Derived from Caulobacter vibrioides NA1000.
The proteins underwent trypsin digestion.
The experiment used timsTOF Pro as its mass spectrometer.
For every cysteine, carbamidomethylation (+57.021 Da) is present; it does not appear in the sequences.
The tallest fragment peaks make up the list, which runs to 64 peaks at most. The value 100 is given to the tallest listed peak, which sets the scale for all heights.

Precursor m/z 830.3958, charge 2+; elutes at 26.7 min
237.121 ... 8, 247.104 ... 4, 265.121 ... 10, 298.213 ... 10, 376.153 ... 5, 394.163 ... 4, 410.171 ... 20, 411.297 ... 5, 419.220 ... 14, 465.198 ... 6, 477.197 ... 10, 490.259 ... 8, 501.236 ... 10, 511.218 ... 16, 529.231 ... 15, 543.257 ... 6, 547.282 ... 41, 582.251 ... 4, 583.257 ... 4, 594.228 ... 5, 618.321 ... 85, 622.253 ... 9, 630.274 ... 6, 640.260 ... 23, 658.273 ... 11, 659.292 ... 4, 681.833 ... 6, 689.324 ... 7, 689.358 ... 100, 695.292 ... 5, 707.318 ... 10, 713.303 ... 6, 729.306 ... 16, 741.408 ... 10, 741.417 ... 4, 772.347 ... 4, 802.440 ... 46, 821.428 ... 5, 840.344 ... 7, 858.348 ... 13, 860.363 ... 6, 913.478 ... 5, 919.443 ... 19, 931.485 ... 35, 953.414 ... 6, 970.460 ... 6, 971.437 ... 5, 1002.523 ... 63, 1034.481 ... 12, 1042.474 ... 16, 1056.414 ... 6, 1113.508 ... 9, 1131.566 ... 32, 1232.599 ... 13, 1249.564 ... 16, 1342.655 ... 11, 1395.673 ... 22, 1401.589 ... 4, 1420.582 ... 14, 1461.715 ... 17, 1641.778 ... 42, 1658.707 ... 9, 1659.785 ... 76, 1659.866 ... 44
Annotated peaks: 689.358 [y8]; 618.321 [y7]; 1659.785 [precursor]; 1002.523 [y11]; 802.440 [y9]; 547.282 [y6]; 931.485 [y10]; 1131.566 [y12]; 640.260 [b5-H2O]; 1395.673 [y14]; 410.171 [b3-H2O]; 511.218 [b4-H2O]; 1042.474 [b9]; 729.306 [b6]; 529.231 [b4]; 419.220 [y4]; 858.348 [b7]; 1232.599 [y13]; 658.273 [b5]; 265.121 [b2]; 501.236 [a4]; 1113.508 [b10]; 237.121 [a2]; 490.259 [y5]; 840.344 [b7-H2O]; 953.414 [b8-H2O]; 630.274 [a5]; 465.198 [internal YTEA]; 913.478 [y10-H2O]; 971.437 [b8]; 376.153 [internal YTE-H2O]; 394.163 [internal YTE]; 247.104 [b2-H2O]
Sequence: YTYTEAELAAGANTGK, 99%
Modified residues: none; Monoisotopic mass: 1658.7788 Da; Intensity explained: 70%; Bond coverage: 11 of 15; Neutral mass: 1658.777 Da; Specificity: one end was not made by the enzyme; Residues whose order the peaks leave open: Y1-T2, N13-K16